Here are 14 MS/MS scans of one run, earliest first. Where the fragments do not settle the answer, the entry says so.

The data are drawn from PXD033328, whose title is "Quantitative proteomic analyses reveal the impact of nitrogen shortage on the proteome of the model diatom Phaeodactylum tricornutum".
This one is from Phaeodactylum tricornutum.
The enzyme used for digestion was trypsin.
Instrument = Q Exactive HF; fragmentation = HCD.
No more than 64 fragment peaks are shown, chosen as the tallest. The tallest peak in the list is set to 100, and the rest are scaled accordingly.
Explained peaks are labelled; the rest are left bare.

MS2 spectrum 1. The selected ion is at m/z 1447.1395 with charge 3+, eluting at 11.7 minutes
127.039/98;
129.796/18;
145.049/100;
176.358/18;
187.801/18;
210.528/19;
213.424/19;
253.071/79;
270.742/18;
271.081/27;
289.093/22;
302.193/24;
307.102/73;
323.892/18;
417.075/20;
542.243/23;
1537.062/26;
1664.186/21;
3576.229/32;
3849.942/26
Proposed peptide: unidentified
Precursor neutral mass: 4338.397 Da

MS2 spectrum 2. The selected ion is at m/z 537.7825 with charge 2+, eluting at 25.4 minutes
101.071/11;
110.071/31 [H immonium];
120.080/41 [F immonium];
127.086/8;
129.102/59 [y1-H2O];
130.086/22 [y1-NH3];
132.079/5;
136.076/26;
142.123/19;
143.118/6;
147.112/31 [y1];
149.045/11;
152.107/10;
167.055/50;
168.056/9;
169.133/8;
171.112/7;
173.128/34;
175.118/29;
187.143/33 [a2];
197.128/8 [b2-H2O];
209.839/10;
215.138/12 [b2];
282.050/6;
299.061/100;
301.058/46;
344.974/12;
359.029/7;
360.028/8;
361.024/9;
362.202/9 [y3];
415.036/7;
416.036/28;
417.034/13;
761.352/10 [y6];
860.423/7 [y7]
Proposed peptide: LTVDFHTNK
Chance of being right: 75%
Precursor neutral mass: 1073.550 Da

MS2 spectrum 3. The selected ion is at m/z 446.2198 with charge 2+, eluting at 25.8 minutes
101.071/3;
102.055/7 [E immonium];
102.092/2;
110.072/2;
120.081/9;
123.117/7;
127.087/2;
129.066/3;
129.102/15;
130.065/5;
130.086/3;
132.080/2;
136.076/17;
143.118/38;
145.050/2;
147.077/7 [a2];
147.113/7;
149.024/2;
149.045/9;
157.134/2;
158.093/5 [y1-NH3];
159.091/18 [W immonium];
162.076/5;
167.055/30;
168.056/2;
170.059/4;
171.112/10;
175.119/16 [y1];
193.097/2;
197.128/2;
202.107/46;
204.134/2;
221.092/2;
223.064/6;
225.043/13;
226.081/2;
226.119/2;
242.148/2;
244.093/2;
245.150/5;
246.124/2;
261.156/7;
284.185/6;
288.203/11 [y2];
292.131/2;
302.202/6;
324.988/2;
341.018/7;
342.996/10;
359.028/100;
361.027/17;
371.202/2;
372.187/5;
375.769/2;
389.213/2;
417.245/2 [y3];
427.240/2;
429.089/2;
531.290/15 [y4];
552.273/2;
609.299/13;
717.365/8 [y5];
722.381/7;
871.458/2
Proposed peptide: SSWNEIR
Chance of being right: 85%
Precursor mass error: +0.5 ppm; Precursor neutral mass: 890.425 Da; Residues the ladder does not order: none

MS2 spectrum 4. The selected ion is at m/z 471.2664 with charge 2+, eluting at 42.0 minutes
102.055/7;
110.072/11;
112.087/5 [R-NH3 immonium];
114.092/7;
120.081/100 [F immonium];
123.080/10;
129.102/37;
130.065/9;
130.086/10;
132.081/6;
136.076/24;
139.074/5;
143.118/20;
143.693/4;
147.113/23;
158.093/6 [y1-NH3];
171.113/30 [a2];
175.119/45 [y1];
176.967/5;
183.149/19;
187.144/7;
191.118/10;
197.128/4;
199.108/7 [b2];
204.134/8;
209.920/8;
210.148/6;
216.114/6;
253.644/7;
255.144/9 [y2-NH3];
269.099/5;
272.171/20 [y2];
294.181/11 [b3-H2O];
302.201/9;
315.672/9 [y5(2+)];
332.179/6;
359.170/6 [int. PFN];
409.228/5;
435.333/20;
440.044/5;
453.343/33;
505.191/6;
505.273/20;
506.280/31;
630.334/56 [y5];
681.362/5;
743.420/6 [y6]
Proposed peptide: TPLPFNPR
Chance of being right: 45%
Precursor neutral mass: 940.518 Da

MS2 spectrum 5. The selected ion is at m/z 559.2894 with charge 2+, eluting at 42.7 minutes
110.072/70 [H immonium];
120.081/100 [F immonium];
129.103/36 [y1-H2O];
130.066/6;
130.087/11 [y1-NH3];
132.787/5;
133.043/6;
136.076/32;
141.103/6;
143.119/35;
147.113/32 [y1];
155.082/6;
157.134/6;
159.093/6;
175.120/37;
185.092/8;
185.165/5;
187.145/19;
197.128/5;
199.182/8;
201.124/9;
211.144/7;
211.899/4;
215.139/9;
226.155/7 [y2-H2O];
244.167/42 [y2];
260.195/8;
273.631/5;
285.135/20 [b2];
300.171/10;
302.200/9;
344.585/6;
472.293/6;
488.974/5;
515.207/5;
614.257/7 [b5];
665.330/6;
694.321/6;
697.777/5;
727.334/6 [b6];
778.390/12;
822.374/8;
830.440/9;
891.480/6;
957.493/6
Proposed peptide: HFEEALFPK
Chance of being right: 80%
Precursor neutral mass: 1116.564 Da

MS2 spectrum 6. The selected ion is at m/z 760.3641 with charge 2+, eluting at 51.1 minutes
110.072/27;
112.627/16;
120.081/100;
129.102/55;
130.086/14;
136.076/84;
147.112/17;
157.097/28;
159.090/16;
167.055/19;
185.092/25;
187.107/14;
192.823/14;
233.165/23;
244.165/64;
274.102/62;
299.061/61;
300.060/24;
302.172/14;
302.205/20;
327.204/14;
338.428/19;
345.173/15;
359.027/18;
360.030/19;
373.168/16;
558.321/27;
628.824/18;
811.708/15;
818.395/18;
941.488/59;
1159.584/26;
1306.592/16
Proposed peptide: unidentified
Precursor neutral mass: 1518.714 Da

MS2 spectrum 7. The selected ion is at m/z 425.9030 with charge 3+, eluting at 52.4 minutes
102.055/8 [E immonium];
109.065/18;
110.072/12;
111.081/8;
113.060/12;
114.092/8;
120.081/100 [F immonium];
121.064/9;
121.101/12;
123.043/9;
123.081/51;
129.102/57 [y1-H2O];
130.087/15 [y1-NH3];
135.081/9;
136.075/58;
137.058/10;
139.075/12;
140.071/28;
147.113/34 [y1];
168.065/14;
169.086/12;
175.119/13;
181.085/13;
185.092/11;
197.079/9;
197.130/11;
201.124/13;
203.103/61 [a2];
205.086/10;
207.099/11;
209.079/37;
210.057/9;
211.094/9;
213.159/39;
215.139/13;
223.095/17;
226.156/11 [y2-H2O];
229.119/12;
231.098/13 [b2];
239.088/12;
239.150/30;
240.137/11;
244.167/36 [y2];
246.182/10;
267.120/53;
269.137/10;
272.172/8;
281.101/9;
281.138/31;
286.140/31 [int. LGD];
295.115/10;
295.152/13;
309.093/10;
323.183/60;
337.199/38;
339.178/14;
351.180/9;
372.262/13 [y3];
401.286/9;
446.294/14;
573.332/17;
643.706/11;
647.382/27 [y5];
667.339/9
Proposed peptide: TELGDLFQKPK
Chance of being right: 80%
Precursor neutral mass: 1274.687 Da

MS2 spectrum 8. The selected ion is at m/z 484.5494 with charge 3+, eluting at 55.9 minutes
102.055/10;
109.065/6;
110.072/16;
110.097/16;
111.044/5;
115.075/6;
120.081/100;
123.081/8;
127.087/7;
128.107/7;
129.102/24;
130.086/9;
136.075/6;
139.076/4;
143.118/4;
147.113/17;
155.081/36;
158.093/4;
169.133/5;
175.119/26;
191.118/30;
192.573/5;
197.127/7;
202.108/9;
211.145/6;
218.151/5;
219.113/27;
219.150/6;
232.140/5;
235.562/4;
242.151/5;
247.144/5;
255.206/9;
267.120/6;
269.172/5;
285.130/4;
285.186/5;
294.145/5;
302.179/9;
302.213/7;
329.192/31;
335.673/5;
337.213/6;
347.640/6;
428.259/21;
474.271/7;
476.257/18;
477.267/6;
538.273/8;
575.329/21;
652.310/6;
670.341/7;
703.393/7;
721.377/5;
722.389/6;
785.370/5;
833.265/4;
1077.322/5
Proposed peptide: not identified
Precursor neutral mass: 1450.626 Da

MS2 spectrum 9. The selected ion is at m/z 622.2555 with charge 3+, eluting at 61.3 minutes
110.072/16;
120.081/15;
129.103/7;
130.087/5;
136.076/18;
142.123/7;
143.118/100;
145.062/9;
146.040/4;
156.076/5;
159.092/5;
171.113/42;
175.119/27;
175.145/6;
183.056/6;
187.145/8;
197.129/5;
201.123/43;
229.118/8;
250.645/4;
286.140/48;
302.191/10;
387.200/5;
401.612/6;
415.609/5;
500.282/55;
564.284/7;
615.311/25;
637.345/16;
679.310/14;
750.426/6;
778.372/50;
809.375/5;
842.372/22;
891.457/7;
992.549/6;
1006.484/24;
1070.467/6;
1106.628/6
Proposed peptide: not identified
Precursor neutral mass: 1863.745 Da

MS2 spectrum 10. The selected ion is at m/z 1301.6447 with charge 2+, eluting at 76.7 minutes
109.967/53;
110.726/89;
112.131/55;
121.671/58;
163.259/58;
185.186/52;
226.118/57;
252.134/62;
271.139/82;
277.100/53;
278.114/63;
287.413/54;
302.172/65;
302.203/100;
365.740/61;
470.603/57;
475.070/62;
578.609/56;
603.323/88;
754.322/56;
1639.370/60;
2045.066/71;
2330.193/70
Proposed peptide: unknown
Precursor neutral mass: 2601.275 Da

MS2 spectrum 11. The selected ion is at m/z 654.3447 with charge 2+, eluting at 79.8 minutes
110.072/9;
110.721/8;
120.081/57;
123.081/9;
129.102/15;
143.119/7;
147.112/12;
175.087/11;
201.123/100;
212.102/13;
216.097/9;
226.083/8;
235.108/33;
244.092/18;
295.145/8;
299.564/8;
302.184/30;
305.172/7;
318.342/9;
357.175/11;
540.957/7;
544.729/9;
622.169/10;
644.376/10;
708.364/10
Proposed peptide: no confident match
Precursor neutral mass: 1306.675 Da

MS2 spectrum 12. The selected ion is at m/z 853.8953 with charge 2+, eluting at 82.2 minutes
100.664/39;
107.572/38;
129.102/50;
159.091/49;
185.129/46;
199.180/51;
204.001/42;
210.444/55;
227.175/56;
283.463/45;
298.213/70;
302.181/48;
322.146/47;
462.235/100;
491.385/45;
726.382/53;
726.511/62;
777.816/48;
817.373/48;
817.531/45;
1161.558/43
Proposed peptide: no reliable match
Precursor neutral mass: 1705.776 Da

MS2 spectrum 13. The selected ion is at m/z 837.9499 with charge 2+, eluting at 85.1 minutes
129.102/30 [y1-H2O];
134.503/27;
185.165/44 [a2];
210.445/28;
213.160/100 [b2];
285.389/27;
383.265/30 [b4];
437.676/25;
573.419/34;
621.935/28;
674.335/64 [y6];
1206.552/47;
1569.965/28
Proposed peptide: IVIGLFGTEAPESVDK
Chance of being right: 60%
Precursor neutral mass: 1673.885 Da

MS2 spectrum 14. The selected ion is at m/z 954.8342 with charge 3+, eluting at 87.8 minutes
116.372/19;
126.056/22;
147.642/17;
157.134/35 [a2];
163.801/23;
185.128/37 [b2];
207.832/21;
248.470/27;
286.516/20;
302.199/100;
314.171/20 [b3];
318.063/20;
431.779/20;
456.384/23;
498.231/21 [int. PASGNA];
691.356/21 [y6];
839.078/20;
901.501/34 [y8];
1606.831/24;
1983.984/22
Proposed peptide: ALEYGLPASGNAIATFSVQAPISEEAKK
Chance of being right: 60%
Precursor neutral mass: 2861.481 Da